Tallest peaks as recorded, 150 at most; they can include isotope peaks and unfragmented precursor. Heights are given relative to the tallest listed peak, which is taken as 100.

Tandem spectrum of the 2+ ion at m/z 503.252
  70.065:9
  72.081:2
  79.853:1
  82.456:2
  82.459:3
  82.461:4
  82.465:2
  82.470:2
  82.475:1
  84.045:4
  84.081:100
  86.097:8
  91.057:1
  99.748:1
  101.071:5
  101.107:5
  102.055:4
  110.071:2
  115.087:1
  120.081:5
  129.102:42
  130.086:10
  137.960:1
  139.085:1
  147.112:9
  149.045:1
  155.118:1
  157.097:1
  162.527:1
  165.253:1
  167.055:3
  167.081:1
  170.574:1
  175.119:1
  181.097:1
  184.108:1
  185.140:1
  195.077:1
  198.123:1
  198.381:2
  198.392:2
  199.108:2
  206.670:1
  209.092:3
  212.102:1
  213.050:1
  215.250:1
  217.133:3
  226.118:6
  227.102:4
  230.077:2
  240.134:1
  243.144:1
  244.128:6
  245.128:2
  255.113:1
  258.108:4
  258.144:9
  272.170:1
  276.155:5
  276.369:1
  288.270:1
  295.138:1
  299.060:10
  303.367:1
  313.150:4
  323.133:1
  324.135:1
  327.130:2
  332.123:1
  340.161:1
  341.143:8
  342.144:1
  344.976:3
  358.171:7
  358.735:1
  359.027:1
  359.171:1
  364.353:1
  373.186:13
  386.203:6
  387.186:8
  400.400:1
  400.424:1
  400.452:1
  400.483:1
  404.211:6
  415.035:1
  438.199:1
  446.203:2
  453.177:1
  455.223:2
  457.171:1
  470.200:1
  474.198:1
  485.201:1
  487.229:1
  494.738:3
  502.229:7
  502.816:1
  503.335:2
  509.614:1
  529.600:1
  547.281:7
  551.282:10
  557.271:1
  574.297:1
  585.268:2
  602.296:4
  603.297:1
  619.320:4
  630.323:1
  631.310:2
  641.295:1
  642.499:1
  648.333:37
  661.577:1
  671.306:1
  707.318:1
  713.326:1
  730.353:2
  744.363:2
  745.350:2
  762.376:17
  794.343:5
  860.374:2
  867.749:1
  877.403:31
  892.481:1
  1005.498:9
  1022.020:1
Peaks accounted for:
y1 +K	147.112
y2 +E	276.155
y3 +Q	404.211
y4 +F	551.282
y5 +P	648.333
y6 +N	762.376
y7 +D	877.403
b2 +KD	244.128
b3 +N	358.171
b4 +P	455.223
b5 +F	602.296
b6 +Q	730.353
y1-H2O	129.102
y1-NH3	130.086
y2-H2O	258.144
y3-H2O	386.203
y3-NH3	387.186
y5-H2O	630.323
y5-NH3	631.310
y6-H2O	744.363
y6-NH3	745.350
y7-NH3	860.374
b2-H2O	226.118
b2-NH3	227.102
b3-H2O	340.161
b3-NH3	341.143
b4-NH3	438.199
b5-NH3	585.268
b6-NH3	713.326
a1	101.107
a5	574.297
parent-NH3++	494.738
parent	1005.498
int(NP-CO)	184.108
int(NP)	212.102
int(PF-CO)	217.133
int(DN)	230.077
int(PF)	245.128
int(QE)	258.108
int(DNP)	327.130
int(NPF)	359.171
int(PFQ)	373.186
int(DNPF)	474.198
int(NPFQ)	487.229
int(PFQE)	502.229
imm. P	70.065
imm. E-H2O	84.045
imm. K-NH3	84.081
imm. Q	101.071
imm. E	102.055
imm. F	120.081
b3-NH3 isotope	342.144
b5 isotope	603.297
Possible peptides:
* KDNPFQEK, probability 99%
PTMs: none; Chemical formula: C44H68N12O15; Theoretical neutral mass: 1004.4927 Da; Explained intensity: 78%; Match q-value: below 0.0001; Protein: Trimeric G-protein gamma subunit (Q8IT61); Location: 53-60

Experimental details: The material is from Schistosoma mansoni. The sample was digested using trypsin. Spectra from Q Exactive HF.